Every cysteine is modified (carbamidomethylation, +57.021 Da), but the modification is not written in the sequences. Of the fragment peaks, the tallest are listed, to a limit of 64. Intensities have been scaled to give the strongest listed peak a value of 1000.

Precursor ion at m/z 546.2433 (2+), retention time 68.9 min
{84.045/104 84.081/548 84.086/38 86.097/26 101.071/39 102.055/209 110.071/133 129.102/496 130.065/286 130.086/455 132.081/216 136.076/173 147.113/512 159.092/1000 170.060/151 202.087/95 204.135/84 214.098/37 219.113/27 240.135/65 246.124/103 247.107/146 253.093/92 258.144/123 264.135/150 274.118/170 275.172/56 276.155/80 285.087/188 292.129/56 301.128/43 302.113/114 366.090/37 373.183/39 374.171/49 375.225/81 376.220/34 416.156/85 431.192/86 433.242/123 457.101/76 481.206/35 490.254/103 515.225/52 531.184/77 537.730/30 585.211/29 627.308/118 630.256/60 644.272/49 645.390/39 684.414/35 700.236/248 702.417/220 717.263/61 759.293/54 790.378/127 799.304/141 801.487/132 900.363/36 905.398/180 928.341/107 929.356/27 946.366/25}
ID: WDYHDVEK 99%
Mods: none | Formula: C50H66N12O16 | Share of listed intensity explained: 60% | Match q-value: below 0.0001 | Source protein: Uncharacterized protein (LtaPh_2409100, A0A640KI98) | Taxon: Leishmania tarentolae | Order taken from the database: none
Fragment annotation:
84.05	Imm-E-H2O
84.08	Imm-K-NH3
102.06	Imm-E
110.07	Imm-H
129.10	y1-H2O+
130.09	y1-NH3+
136.08	Imm-Y
147.11	y1+
159.09	Imm-W
253.09	int HD
258.14	y2-H2O+
274.12	a2+
276.16	y2+
301.13	int YH
302.11	b2+
375.23	y3+
416.16	int DYH
481.21	int HDVE
490.25	y4+
515.23	int YHDV
531.18	int DYHD
537.73	prec-NH3++
627.31	y5+
717.26	b5+
790.38	y6+
905.40	y7+
Probable co-eluting peptide: QYVGVLGTAGK [z=2] - y2+ 204.14, y3+ 275.17, b2+ 292.13, y4+ 376.22, y5+ 433.24, y7+ 645.39, y8+ 702.42, y9+ 801.49

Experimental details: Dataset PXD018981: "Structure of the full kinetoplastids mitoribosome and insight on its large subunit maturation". The study covers Leishmania tarentolae and Trypanosoma cruzi cruzi. Digestion: trypsin. Measured on Q Exactive.